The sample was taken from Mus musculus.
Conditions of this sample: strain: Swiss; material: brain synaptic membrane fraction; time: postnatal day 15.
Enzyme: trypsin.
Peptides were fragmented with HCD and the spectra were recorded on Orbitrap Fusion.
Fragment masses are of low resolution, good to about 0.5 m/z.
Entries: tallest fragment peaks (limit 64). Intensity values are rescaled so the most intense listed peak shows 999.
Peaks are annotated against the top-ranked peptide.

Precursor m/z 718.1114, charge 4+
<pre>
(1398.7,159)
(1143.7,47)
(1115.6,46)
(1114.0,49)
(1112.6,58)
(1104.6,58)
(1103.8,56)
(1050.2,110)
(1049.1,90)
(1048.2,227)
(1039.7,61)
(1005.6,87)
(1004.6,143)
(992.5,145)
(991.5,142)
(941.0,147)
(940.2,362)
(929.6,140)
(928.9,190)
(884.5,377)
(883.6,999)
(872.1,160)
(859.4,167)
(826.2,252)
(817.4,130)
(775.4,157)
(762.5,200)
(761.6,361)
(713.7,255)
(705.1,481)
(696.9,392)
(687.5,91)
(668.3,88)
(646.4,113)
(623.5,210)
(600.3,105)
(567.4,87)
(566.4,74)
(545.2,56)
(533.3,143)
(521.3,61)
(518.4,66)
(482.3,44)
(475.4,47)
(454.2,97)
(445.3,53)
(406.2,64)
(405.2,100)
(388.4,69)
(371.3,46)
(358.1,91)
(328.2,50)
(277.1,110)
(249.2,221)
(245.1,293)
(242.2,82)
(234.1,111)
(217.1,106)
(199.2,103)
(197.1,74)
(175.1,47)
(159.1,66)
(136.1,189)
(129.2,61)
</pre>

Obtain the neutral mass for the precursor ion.
Multiplying (m/z − 1.00728) by 4 gives a neutral mass of 2868.416 Da.

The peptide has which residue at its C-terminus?
K, that is, lysine.

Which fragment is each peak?
234.1 y2, 175.1 y3++, 600.3 y5, 623.5 y10++, 705.1 y11++, 761.6 y12++, 826.2 y13++, 883.6 y14++, 940.2 y15++, 1048.2 y17++, 1112.6 y18++, 277.1 b2, 405.2 b3, 533.3 b4, 646.4 b5, 775.4 b6, 991.5 b8, 1104.6 b9, 129.2 y1-H2O, 217.1 y2-NH3, 445.3 y4-H2O, 1115.6 y9-NH3, 1103.8 y18-H2O++, 249.2 a2, 1004.6 y8 or y16++, 713.7 prec-H2O++++, 136.1 imm Y

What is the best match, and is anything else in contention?
YLQQLESEIDELYIQYIKHNDSK
Estimated confidence: very strong, 99%
Other possibilities: none in contention

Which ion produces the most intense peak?
It is y14++ at m/z 883.6: the last 14 residues (DELYIQYIKHNDSK), charge 2+.

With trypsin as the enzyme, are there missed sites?
Missed sites: 1, after K18.

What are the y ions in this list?
y2, y3, y5, y10, y11, y12, y13, y14, y15, y17 and y18.